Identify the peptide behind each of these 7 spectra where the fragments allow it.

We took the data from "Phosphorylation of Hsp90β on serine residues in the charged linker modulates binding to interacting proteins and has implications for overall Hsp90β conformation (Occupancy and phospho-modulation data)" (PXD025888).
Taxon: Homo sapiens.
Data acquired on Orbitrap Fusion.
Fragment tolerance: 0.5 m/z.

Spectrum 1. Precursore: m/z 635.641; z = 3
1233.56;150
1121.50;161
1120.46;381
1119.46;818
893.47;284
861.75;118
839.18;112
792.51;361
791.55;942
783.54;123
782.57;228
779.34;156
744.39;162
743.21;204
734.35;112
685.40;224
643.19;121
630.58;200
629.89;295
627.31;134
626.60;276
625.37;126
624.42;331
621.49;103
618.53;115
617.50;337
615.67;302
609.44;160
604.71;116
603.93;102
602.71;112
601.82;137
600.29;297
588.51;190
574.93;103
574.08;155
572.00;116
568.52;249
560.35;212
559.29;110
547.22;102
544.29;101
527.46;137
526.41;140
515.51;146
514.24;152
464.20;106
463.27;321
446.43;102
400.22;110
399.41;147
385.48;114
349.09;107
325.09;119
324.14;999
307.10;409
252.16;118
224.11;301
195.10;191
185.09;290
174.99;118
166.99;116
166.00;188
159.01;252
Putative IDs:
#1 WHPDK[+8.0142]NPENK[+8.0142]EEAER[+10.0083] | almost certain, 99%
Monoisotopic mass: 1903.9023 Da | Neutral mass: 1903.901 Da
Identified fragments: Imm-W (159.01), y1 (185.09), b2 (324.14), y4 (514.24), y9++ (560.35), y10++ (617.50), parent-H2O+++ (629.89), y5 (643.19), y11++ (685.40), y12++ (743.21), y6 (779.34), y13++ (791.55), y7 (893.47), y9 (1119.46), y9 iso1 (1120.46), y10 (1233.56)

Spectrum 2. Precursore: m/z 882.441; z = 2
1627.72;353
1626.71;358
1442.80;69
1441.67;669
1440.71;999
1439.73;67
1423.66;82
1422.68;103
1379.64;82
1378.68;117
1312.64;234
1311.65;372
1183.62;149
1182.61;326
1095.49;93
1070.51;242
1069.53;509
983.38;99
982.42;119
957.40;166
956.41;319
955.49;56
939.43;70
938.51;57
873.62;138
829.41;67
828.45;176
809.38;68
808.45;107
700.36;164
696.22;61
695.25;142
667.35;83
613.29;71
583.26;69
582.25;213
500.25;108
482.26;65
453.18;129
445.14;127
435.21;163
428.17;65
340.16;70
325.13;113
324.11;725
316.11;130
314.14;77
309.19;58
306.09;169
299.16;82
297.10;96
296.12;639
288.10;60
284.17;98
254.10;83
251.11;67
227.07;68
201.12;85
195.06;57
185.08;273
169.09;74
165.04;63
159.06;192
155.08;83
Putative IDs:
#1 HWEEILQQSLWER[+10.0083] | almost certain, 99%
Monoisotopic mass: 1762.8666 Da | Neutral mass: 1762.867 Da
Identified fragments: Imm-W (159.06), y1 (185.08), a2 (296.12), b2-H2O (306.09), y2 (314.14), b2 (324.11), b3-H2O (435.21), b3 (453.18), y3-H2O (482.26), y3 (500.25), b4 (582.25), b4 iso1 (583.26), y4 (613.29), a5 (667.35), b5 (695.25), b5 iso1 (696.22), y5 (700.36), b6 (808.45), b6 iso1 (809.38), y6 (828.45), y6 iso1 (829.41), parent-H2O++ (873.62), y7-H2O (938.51), y7-NH3 (939.43), y7 (956.41), y7 iso1 (957.40), y8 (1069.53), y8 iso1 (1070.51), y9 (1182.61), y9 iso1 (1183.62), y10 (1311.65), y10 iso1 (1312.64), y11-H2O or a11 (1422.68), y11 (1440.71), y11 iso1 (1441.67), y12 (1626.71), y12 iso1 (1627.72)

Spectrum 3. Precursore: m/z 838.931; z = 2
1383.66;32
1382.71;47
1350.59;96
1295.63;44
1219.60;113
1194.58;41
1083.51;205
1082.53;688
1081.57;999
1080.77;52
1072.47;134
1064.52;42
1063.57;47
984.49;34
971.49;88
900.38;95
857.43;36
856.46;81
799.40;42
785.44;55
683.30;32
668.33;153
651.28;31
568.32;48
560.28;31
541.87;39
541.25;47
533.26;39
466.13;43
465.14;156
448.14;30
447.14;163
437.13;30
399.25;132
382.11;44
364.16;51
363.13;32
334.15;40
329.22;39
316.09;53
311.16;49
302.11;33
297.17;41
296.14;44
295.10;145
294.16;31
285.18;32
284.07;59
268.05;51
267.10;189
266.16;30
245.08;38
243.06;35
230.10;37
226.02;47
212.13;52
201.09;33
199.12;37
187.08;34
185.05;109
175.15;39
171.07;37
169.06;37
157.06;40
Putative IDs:
#1 MYSTIPQASALDLTR[+10.0083] | almost certain, 99%
Monoisotopic mass: 1675.8479 Da | Neutral mass: 1675.847 Da
Identified fragments: y1 (185.05), a2 (267.10), b2 (295.10), b3-H2O (364.16), b3 (382.11), y3 (399.25), b4-H2O (465.14), y10++ (541.25), a5 (568.32), y7 (785.44), y8 (856.46), y8 iso1 (857.43), y9 (984.49), y10-H2O (1063.57), y10 (1081.57), y10 iso1 (1082.53), y11 (1194.58), y12 (1295.63), y13 (1382.71), y13 iso1 (1383.66)

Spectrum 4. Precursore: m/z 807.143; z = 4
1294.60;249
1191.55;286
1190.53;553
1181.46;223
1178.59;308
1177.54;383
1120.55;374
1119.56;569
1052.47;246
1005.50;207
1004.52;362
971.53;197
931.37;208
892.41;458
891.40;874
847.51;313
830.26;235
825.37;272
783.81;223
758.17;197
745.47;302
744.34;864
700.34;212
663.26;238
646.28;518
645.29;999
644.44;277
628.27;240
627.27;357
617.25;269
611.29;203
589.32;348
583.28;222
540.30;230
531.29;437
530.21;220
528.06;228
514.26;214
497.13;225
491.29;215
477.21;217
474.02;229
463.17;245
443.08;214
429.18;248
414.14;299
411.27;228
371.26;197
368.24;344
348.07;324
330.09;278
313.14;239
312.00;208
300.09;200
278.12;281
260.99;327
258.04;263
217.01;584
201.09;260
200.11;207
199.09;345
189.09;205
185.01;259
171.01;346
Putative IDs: no confident match
Neutral mass: 3224.543 Da

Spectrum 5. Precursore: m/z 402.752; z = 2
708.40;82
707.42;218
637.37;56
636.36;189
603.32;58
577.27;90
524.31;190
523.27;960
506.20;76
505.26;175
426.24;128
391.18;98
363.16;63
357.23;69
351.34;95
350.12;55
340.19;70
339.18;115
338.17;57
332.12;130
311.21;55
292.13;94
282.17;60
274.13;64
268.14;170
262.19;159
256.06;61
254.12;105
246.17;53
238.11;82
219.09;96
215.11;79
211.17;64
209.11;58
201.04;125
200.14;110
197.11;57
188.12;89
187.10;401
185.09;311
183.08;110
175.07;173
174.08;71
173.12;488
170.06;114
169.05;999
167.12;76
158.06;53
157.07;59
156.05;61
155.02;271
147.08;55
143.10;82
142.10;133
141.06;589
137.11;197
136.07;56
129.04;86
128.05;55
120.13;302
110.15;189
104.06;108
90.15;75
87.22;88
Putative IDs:
#1 PALPGLAR[+10.0083] | almost certain, 99%
Monoisotopic mass: 803.4893 Da | Neutral mass: 803.489 Da
Identified fragments: a2 (141.06), y1-H2O (167.12), b2 (169.05), y1 (185.09), y2-H2O (238.11), a3 (254.12), y2 (256.06), y5++ (262.19), b3 (282.17), y4 (426.24), y5 (523.27), y5 iso1 (524.31), y6 (636.36), y6 iso1 (637.37), y7 (707.42), y7 iso1 (708.40)

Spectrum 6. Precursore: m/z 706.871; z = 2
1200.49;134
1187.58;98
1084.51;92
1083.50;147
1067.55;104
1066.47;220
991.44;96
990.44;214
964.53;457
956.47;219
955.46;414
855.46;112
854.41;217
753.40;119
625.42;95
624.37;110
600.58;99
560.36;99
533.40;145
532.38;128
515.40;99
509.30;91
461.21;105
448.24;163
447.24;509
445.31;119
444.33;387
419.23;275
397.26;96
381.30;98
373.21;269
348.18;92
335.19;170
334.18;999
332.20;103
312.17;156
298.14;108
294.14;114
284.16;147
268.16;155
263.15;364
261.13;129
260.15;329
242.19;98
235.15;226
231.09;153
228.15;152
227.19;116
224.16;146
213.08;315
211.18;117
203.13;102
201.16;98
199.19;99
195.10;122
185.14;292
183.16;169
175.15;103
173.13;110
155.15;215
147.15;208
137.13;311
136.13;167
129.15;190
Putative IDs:
#1 ETVQTTEDQILK[+8.0142] | almost certain, 99%
Monoisotopic mass: 1411.7286 Da | Neutral mass: 1411.727 Da
Identified fragments: y1-H2O (137.13), y1 (155.15), a2 (203.13), b2-H2O (213.08), b2 (231.09), y2 (268.16), b3-H2O (312.17), y3 (381.30), y4 (509.30), y5 (624.37), y6 (753.40), y7 (854.41), y7 iso1 (855.46), y8 (955.46), y8 iso1 (956.47), y9-NH3 (1066.47), y9-NH3 iso1 (1067.55), y9 (1083.50), y9 iso1 (1084.51)

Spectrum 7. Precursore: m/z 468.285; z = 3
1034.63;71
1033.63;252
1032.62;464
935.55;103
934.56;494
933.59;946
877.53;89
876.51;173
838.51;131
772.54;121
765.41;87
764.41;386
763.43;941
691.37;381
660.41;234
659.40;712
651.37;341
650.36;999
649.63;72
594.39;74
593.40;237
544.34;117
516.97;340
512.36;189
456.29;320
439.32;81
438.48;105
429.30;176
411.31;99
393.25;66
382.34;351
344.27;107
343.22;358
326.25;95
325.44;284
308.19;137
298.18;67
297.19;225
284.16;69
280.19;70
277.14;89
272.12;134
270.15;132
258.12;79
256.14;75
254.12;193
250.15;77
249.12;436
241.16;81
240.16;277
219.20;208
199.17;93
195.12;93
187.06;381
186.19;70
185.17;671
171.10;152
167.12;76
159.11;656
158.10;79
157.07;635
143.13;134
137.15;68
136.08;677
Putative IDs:
#1 IASVVGILGHLASR[+10.0083] | almost certain, 99%
Monoisotopic mass: 1401.8332 Da | Neutral mass: 1401.833 Da
Identified fragments: a2 (157.07), y1 or b2 (185.17), b3-H2O or y2-H2O (254.12), y2 or b3 (272.12), y5++ (297.19), y3 (343.22), y7++ (382.34), y4 (456.29), y10++ (516.97), y5 (593.40), y5 iso1 (594.39), y6 (650.36), y6 iso1 (651.37), y7 (763.43), y7 iso1 (764.41), y8 (876.51), y8 iso1 (877.53), y9 (933.59), y9 iso1 (934.56), y10 (1032.62), y10 iso1 (1033.63)